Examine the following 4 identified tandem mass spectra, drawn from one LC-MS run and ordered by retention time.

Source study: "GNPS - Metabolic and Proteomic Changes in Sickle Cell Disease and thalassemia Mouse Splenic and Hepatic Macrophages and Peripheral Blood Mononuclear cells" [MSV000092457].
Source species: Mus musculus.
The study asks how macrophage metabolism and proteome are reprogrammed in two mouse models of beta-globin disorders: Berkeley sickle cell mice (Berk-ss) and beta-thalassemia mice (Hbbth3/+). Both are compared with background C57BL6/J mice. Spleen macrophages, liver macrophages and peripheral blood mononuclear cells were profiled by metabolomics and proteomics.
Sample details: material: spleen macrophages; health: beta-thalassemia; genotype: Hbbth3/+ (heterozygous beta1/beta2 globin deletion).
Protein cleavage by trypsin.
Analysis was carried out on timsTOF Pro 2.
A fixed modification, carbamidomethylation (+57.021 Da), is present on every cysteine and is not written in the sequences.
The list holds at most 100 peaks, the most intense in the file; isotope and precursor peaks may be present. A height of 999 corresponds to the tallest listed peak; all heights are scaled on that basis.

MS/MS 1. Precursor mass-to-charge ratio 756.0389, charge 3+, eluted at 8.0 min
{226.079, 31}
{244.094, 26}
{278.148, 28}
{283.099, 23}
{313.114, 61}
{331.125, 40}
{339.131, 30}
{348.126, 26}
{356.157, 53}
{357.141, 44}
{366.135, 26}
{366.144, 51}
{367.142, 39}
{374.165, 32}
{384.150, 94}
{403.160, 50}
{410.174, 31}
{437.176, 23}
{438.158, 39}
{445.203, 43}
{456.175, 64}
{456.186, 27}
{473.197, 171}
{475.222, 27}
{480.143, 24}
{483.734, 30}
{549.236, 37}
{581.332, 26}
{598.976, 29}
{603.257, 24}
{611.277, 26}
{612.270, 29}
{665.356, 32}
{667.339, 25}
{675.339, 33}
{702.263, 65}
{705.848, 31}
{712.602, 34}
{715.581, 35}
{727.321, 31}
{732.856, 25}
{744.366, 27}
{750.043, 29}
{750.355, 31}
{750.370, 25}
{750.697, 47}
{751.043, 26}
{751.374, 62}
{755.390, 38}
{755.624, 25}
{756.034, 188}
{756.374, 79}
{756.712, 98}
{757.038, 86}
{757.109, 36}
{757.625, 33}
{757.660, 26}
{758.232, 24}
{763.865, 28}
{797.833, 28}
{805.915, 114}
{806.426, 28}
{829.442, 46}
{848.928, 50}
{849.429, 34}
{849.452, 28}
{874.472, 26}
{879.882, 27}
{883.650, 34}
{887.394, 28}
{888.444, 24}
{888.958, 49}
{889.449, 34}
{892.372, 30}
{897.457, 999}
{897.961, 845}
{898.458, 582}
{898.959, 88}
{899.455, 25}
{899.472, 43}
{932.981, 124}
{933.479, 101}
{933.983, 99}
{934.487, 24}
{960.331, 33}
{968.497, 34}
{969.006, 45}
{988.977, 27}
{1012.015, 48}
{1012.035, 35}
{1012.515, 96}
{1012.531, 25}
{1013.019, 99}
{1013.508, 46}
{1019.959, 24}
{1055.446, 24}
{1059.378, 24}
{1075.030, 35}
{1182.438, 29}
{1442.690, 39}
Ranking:
1) ENSAAPSPGRPQSASPAKEEQK	90%
Annotated peaks: 897.457 -> y17++ | 897.961 -> y17++ isotope | 898.458 -> y17++ 2nd isotope | 473.197 -> b5 | 932.981 -> y18++ | 933.479 -> y18++ isotope | 1013.019 -> y20++ 2nd isotope | 933.983 -> y18++ 2nd isotope | 1012.515 -> y20++ isotope | 384.150 -> b4-H2O | 898.959 -> y17++ 3rd isotope | 456.175 -> b5-NH3 | 313.114 -> b3-H2O | 848.928 -> y16++ | 888.958 -> y17-NH3++ | 1012.015 -> y20++ | 829.442 -> y7 | 969.006 -> y19++ isotope | 445.203 -> a5 | 331.125 -> b3 | 849.429 -> y16++ isotope | 968.497 -> y19++ | 374.165 -> int(QSAS) | 226.079 -> b2-H2O | 750.355 -> precursor-NH3+++ | 750.043 -> precursor-H2O+++ | 475.222 -> b10-H2O++ | 244.094 -> b2 | 750.370 -> precursor-H2O+++ isotope | 888.444 -> y17-H2O++ | 934.487 -> y18++ 3rd isotope

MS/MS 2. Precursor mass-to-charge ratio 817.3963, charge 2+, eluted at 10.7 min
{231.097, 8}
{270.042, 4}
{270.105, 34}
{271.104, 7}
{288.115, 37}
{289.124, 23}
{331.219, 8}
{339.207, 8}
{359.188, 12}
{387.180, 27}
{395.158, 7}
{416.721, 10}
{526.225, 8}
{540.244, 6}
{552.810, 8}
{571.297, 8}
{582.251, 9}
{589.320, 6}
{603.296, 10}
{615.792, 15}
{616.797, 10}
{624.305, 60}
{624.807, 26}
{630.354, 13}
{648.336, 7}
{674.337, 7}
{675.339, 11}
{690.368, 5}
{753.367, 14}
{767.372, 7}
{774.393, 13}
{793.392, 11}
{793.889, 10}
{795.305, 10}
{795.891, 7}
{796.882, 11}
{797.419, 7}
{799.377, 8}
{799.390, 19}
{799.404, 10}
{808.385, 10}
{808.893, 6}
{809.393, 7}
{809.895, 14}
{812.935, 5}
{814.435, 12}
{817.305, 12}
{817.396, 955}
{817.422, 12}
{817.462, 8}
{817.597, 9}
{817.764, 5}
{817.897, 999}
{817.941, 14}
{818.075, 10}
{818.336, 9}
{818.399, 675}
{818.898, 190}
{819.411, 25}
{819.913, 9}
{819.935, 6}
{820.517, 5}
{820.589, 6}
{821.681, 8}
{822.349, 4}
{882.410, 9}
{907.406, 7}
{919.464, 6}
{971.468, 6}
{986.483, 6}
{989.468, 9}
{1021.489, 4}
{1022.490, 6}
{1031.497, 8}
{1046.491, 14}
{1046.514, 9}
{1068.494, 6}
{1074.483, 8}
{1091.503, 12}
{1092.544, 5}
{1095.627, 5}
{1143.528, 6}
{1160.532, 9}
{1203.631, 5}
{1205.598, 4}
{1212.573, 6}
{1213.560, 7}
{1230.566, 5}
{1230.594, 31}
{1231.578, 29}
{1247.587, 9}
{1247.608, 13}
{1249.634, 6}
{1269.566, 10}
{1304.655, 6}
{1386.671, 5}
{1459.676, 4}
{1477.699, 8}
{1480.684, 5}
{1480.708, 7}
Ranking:
1) (ac)-STGVPSGSSAATGSNRR	99%
Annotated peaks: 817.396 -> precursor++ | 624.305 -> y13++ | 288.115 -> b3 | 270.105 -> b3-H2O | 1230.594 -> y13-NH3 | 387.180 -> b4 | 624.807 -> y13++ isotope | 615.792 -> y13-NH3++ | 1046.491 -> y11-NH3 | 809.895 -> precursor-H2O++ 3rd isotope | 1247.608 -> y13 | 814.435 -> y8-H2O | 416.721 -> y8++ | 808.385 -> precursor-H2O++ | 989.468 -> y10-NH3 | 231.097 -> b2 | 331.219 -> y2 | 571.297 -> y5-H2O | 809.393 -> precursor-H2O++ 2nd isotope | 589.320 -> y5 | 808.893 -> precursor-H2O++ isotope | 919.464 -> y9 | 690.368 -> y6 | 1386.671 -> y15-NH3 | 1459.676 -> b16

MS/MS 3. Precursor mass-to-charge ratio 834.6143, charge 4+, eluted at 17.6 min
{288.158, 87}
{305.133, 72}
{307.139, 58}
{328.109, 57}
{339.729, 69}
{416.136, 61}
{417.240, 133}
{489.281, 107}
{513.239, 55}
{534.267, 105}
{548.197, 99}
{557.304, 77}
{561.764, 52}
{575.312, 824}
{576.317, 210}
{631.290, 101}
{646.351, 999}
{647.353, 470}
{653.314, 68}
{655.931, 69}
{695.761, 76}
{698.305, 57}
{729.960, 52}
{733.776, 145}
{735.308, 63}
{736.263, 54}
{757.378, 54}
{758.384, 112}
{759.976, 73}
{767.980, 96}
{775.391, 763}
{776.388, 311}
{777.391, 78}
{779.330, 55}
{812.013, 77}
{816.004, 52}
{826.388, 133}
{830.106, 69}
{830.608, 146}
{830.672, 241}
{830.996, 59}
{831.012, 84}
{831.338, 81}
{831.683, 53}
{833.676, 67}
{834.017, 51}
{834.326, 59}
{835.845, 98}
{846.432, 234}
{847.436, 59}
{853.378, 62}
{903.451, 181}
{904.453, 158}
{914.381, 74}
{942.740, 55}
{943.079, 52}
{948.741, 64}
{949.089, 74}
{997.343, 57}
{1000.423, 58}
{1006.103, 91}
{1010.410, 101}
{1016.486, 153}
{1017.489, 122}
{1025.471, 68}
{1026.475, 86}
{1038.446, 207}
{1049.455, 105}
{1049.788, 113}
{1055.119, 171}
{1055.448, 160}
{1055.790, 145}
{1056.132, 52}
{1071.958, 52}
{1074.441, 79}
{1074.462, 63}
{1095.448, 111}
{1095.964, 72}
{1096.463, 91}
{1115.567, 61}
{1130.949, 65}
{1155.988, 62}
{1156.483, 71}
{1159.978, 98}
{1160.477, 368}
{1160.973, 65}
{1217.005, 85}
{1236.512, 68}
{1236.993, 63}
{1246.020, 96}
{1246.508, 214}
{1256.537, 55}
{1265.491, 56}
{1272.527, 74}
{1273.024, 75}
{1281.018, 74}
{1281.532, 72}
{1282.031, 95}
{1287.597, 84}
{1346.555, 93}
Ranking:
1) TAMSTPHVAEPAENEHDEQDENGAEASAELR	90%
Annotated peaks: 646.351 -> y6 | 575.312 -> y5 | 775.391 -> y7 | 647.353 -> y6 isotope | 776.388 -> y7 isotope | 830.672 -> b23+++ | 846.432 -> y8 | 576.317 -> y5 isotope | 903.451 -> y9 | 1055.119 -> y29+++ | 1055.448 -> y29+++ isotope | 904.453 -> y9 isotope | 1055.790 -> y29+++ 2nd isotope | 417.240 -> y3 | 1095.448 -> b20++ | 534.267 -> int(PHVAE) | 631.290 -> y12++ | 1159.978 -> b21++ | 288.158 -> y5++ | 1026.475 -> b10 isotope | 1217.005 -> b22++ | 831.012 -> b23+++ isotope | 831.338 -> b23+++ 2nd isotope | 777.391 -> y7 2nd isotope | 557.304 -> y5-H2O | 1273.024 -> b24-NH3++ isotope | 1272.527 -> b24-NH3++ | 1281.018 -> b24++ | 1156.483 -> y21++ isotope | 830.106 -> precursor-H2O++++ | 1236.512 -> b23-H2O++ | 1025.471 -> b10 | 948.741 -> y26+++ | 1236.993 -> b23-NH3++ | 1155.988 -> y21++ | 847.436 -> y8 isotope | 513.239 -> b10++ | 757.378 -> y7-H2O | 561.764 -> b11++ | 1056.132 -> y29+++ 3rd isotope | 1071.958 -> y19++

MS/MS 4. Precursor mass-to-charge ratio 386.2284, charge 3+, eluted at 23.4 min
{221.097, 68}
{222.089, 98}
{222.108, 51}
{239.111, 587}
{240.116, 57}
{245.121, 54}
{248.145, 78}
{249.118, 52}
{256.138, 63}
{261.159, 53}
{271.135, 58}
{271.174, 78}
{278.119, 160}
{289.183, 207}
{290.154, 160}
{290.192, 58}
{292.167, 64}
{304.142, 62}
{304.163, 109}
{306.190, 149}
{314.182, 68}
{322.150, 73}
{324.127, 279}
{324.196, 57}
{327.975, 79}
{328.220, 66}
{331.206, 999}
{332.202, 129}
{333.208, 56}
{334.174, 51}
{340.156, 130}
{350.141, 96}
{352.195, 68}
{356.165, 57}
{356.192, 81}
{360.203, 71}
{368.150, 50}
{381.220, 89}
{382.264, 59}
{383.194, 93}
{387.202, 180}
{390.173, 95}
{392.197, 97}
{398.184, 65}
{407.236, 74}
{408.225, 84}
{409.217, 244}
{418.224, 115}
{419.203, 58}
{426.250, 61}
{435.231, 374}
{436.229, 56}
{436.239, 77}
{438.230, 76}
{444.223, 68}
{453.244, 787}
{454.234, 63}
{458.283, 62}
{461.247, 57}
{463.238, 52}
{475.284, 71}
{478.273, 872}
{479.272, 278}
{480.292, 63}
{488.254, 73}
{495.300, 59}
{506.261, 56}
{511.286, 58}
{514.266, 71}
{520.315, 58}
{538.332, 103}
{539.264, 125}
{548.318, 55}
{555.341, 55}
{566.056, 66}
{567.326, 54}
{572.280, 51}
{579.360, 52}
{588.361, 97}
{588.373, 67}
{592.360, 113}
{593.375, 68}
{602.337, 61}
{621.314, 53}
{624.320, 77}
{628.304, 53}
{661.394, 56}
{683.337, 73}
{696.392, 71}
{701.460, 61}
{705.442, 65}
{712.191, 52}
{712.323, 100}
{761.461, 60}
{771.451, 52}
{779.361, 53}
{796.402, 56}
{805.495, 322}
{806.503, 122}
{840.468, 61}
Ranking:
1) ITHTILFVGR	99%
Annotated peaks: 331.206 -> y3 | 478.273 -> y4 | 453.244 -> b4 | 435.231 -> b4-H2O | 805.495 -> y7 | 806.503 -> y7 isotope | 304.163 -> int(FVG) | 436.239 -> b4-H2O isotope | 475.284 -> int(TILF) | 314.182 -> y3-NH3 | 352.195 -> b3 | 328.220 -> int(TIL) | 324.196 -> a3 | 461.247 -> y4-NH3 | 661.394 -> b6-H2O | 548.318 -> b5-H2O